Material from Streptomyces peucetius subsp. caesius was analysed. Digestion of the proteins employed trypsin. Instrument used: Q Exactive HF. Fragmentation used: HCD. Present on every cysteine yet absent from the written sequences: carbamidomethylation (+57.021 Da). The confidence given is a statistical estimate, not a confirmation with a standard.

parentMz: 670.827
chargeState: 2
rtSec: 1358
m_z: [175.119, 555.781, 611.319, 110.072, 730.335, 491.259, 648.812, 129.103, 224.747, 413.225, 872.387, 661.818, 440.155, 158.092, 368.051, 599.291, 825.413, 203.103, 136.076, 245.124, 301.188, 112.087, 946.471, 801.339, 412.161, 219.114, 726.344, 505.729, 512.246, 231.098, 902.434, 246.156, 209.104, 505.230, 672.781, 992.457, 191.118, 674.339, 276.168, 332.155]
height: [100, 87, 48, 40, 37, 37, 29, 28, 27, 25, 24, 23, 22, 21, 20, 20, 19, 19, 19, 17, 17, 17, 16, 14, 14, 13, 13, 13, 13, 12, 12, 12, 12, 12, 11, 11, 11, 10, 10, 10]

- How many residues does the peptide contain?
  Residues: 11.

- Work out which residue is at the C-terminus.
  Arginine (R).

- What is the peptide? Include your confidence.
  TEERVDVYSSR
Reliability: almost certain
Not ruled out: n/a

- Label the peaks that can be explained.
  112.087  R-17 immonium
136.076  Y immonium
158.092  y1-17
175.119  y1
203.103  a2
231.098  b2
245.124  y2-17
332.155  y3-17
491.259  y8^2+
512.246  y4
555.781  y9^2+
611.319  y5
661.818  p-18^2+
726.344  y6
730.335  b6
825.413  y7
992.457  b8

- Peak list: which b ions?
  b2, b6 and b8.

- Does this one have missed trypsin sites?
  1; cleavage was missed after R4.